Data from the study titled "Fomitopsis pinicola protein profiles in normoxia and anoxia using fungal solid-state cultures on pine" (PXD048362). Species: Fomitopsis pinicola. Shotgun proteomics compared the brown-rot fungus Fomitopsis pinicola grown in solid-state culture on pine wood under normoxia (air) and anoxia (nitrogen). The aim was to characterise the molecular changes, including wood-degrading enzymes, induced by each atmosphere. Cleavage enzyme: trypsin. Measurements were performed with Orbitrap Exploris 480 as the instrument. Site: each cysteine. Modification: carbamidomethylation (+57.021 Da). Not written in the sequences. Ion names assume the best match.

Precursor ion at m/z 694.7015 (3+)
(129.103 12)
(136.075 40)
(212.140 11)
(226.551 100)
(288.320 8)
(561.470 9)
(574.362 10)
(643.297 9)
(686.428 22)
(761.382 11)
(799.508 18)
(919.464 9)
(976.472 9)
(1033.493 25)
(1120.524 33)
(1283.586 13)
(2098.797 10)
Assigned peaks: 761.38: y6, 976.47: y9, 1033.49: y10, 1120.52: y11, 1283.59: y12, 686.43: b6, 799.51: b7, 212.14: b2-CH4SO, 136.08: immonium Y
Shortlist:
#1 M(+15.99)KILAILYSGGSAAEEEKR (90%)
Modified residues: oxidation on M1
Elemental formula: C90H152N24O30S
Bond coverage: 6 of 18
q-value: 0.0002
Source protein: Formate dehydrogenase (FOMPIDRAFT_1039841, S8G416)